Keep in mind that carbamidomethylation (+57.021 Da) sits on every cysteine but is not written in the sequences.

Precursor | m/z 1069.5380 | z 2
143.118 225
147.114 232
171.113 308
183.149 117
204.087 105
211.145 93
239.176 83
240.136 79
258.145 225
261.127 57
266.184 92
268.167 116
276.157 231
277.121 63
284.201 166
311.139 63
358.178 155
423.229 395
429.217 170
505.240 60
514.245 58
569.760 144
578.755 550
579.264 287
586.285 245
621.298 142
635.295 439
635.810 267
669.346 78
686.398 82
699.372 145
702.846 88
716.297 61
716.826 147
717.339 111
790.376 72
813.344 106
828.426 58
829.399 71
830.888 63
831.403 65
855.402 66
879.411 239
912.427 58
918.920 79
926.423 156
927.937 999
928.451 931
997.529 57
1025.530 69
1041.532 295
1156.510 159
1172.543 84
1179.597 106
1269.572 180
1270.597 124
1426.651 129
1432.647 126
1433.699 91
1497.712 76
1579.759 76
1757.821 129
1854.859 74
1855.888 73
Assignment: GLLPPYASCHLTELYFEK
Confidence: very high
Runners-up: nothing close
Mods: only the fixed ones
Formula: C100H148N22O28S
Theoretical neutral mass: 2137.0554 Da
Intensity explained: 46%
Cleavages seen: 13 of 17
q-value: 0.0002
Precursor neutral mass: 2137.061 Da
Cleavage: one end was not made by the enzyme
Assignments:
  143.118 a2
  147.114 y1
  171.113 b2
  183.149 internal LP-CO
  211.145 internal LP
  258.145 y2-H2O
  266.184 b3-H2O
  276.157 y2
  284.201 b3
  311.139 internal YF
  358.178 internal PPY
  423.229 y3
  429.217 internal PPYA
  586.285 y4
  699.372 y5
  828.426 y6
  830.888 y13++
  879.411 y14++
  912.427 y7-NH3
  918.920 y15-H2O++
  927.937 y15++
  1025.530 y8-NH3
  1179.597 y9
  1426.651 y11
  1497.712 y12
  1757.821 y14
  1854.859 y15

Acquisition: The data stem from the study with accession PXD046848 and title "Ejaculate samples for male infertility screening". Sample source (organism): Homo sapiens. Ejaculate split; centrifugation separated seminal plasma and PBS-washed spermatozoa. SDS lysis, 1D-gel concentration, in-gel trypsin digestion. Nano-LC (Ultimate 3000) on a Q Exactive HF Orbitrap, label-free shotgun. Digested with trypsin. Note that the instrument was Q Exactive HF.